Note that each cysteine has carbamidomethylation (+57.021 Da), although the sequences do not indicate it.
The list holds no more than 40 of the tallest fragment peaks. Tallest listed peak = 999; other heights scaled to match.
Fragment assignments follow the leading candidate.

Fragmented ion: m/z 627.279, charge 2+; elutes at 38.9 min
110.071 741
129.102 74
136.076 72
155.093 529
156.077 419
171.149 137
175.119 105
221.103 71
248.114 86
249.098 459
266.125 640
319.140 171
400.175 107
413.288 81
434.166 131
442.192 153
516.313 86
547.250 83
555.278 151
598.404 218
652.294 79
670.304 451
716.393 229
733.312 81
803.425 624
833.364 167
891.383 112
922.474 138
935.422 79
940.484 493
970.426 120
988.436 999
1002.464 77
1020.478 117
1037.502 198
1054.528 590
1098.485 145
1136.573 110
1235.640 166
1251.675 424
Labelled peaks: 110.071 [imm. H], 136.076 [imm. Y], 156.077 [y1], 248.114 [b2-H2O], 249.098 [b2-NH3], 266.125 [b2], 319.140 [y2], 434.166 [y3], 442.192 [internal-PGTGE], 547.250 [y4], 555.278 [internal-PGTGEI], 733.312 [y6], 891.383 [y8], 935.422 [b9], 970.426 [y9-H2O], 988.436 [y9], 1098.485 [b10]
Shortlist:
- HQPGTGEIDYH (prob. 0.99)
Modified residues: none
Formula: C54H76N16O19
Calculated monoisotopic mass: 1252.5473 Da
Cleavages seen: 7 of 10

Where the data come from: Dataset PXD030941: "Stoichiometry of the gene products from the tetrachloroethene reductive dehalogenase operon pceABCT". Protease for the digest: trypsin. Mass spectrometer: Orbitrap Exploris 480.